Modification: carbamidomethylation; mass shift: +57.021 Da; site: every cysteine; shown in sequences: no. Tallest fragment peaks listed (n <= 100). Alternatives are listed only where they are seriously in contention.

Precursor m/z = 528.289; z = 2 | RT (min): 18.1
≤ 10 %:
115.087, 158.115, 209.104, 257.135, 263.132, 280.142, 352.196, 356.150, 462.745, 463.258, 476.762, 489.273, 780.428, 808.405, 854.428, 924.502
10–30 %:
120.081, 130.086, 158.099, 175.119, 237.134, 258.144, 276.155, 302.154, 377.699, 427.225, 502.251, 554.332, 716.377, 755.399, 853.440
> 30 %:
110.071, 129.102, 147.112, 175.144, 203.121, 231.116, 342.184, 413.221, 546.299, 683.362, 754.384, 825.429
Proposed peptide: KEAPKPEEK
Est. probability: 45%
Runners-up: LPKNTPEEK (40%)
Measured neutral mass: 1054.563 Da
Assigned peaks (first sequence): 129.102: y1-H2O; 130.086: y1-NH3; 147.112: y1; 258.144: b2; 276.155: y2; 502.251: y4; 554.332: b5; 780.428: b7

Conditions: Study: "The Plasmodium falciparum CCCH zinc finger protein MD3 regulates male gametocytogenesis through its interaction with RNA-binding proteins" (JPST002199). The study asks how the CCCH zinc finger protein MD3 controls male gametocyte development in Plasmodium falciparum. Proximity labelling (BioID) of MD3 in gametocytes, followed by mass spectrometry of the biotinylated proteins, was used to map its interaction network. Sample details: organism: Plasmodium falciparum. The proteins had been digested by trypsin. Fragmentation technique: HCD.